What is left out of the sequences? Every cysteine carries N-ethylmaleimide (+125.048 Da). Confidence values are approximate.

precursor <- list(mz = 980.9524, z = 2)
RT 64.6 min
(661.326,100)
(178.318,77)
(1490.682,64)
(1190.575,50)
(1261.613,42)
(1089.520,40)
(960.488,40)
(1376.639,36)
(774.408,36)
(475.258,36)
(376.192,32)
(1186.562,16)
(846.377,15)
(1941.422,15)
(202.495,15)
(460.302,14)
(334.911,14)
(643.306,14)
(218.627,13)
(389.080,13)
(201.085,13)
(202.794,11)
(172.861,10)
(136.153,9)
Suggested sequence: AAAEQNDATEWIGEVSGGR
Estimated probability: 0.99
Modifications: none | Monoisotopic mass: 1959.8922 Da | Mass error: -1.0 ppm | Share of listed intensity explained: 67% | Cleavages seen: 10 of 18 | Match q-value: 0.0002 | Neutral mass: 1959.890 Da
Matched peaks:
(661.326,100) y7
(178.318,77) unassigned
(1490.682,64) y14
(1190.575,50) y11
(1261.613,42) y12
(1089.520,40) y10
(960.488,40) y9
(1376.639,36) y13
(774.408,36) y8
(475.258,36) y5
(376.192,32) y4
(1186.562,16) unassigned
(846.377,15) unassigned
(1941.422,15) unassigned
(202.495,15) unassigned
(460.302,14) unassigned
(334.911,14) unassigned
(643.306,14) unassigned
(218.627,13) unassigned
(389.080,13) unassigned
(201.085,13) int. AE
(202.794,11) unassigned
(172.861,10) unassigned
(136.153,9) unassigned

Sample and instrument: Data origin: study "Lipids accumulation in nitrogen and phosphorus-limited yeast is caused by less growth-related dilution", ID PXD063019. Species listed for the study: Yarrowia lipolytica and Rhodotorula toruloides. Sample conditions: strain: IFO0880; material: cells; method: label-free data-dependent acquisition, Orbitrap Fusion Lumos. Peptides were generated by digestion with trypsin. Fragmented by HCD.